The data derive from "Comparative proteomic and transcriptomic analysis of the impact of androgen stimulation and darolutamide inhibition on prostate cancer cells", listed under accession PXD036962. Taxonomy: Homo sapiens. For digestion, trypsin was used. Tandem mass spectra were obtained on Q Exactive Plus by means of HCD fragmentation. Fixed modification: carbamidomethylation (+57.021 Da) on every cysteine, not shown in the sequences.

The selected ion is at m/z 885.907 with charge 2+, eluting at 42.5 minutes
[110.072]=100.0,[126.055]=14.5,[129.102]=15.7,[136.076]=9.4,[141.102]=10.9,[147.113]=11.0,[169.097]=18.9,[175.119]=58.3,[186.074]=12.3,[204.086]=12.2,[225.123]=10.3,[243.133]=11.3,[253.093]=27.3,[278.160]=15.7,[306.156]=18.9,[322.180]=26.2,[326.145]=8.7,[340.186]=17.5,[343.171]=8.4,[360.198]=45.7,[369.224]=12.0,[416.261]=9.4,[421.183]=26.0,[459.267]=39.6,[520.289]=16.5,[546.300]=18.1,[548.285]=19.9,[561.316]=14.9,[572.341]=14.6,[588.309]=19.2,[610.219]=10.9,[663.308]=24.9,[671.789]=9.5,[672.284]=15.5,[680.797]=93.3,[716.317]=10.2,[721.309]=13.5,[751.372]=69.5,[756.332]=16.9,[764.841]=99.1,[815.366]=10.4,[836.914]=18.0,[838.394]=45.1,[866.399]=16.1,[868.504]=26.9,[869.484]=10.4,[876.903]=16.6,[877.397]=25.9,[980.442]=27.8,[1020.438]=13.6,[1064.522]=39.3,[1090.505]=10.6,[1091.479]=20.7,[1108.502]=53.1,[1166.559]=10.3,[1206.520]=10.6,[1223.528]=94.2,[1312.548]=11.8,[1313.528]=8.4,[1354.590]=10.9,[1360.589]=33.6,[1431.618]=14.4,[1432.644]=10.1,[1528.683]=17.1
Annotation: 175.119 -> y1+ | 360.198 -> y3+ | 459.267 -> y4+ | 588.309 -> y5+ | 751.372 -> y6+ | 866.399 -> y7+ | 980.442 -> y8+ | 1108.502 -> y9+ | 1223.528 -> y10+ | 1360.589 -> y11+ | 680.797 -> y11++ | 1431.618 -> y12+ | 716.317 -> y12++ | 1528.683 -> y13+ | 764.841 -> y13++ | 815.366 -> y14++ | 243.133 -> b2+ | 340.186 -> b3+ | 548.285 -> b5+ | 663.308 -> b6+ | 1020.438 -> b9+ | 1312.548 -> b11+ | 343.171 -> y3-NH3+ | 1091.479 -> y9-NH3+ | 671.789 -> y11-H2O++ | 672.284 -> y11-NH3++ | 756.332 -> y13-NH3++ | 225.123 -> b2-H2O+ | 520.289 -> a5+ | 876.903 -> prec-H2O++ | 877.397 -> prec-NH3++ | 141.102 -> internal PA-CO | 169.097 -> internal PA | 253.093 -> internal HD | 306.156 -> internal PAH | 421.183 -> internal PAHD | 110.072 -> immonium H | 136.076 -> immonium Y
Proposed sequence: [Formyl]-ITPAHDQNDYEVGQR - fairly confident
Modified residues: formylation on the N-terminus | Elemental formula: C74H111N23O28 | Monoisotopic mass: 1769.7969 Da | Share of listed intensity explained: 74% | Bond coverage: 13 of 14 | Source protein: Valine--tRNA ligase (VARS1, P26640) | Species: Homo sapiens | Measured neutral mass: 1769.799 Da | Order not shown by the fragments: G13-Q14